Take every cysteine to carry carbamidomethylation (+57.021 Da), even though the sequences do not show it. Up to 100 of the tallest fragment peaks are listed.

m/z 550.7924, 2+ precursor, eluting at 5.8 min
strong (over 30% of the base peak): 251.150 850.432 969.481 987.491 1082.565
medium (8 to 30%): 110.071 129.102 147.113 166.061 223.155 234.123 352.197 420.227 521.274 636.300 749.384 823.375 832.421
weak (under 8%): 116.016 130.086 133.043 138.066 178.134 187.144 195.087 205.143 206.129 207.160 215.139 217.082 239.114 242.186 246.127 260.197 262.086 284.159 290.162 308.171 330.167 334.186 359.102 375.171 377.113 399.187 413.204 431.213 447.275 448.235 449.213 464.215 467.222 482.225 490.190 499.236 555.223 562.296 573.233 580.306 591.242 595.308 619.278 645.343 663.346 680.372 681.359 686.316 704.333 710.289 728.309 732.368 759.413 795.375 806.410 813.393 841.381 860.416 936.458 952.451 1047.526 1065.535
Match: LHTLDTCLK
Match confidence: 99%
Modifications: only the fixed ones; Mass error: +0.6 ppm; Intensity explained: 77%; Bonds covered: 8 of 8; Measured neutral mass: 1099.570 Da; Order not shown by the fragments: none
Assigned peaks:
251.15,b2
850.43,y7
969.48,y8-H2O
987.49,y8
521.27,y4
749.38,y6
110.07,immonium H
223.16,a2
636.30,y5
832.42,y7-H2O
352.20,b3
147.11,y1
420.23,y3
129.10,y1-H2O
823.38,b7-H2O
239.11,int HT
260.20,y2
130.09,y1-NH3
841.38,b7
334.19,b3-H2O
133.04,immonium C(cam)
262.09,int TC
663.35,b6-H2O
580.31,b5
431.21,int TLDT
377.11,int DTC
467.22,int HTLD
330.17,int TLD
813.39,a7
936.46,b8-H2O
681.36,b6
562.30,b5-H2O
619.28,y5-NH3
359.10,int DTC-H2O
375.17,int TCL
215.14,int TL
187.14,int TL-CO
242.19,y2-H2O
217.08,int DT
447.28,b4-H2O

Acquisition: Sample conditions: material: cells. The proteins had been digested by trypsin. Tandem mass spectra were obtained on Orbitrap Fusion Lumos.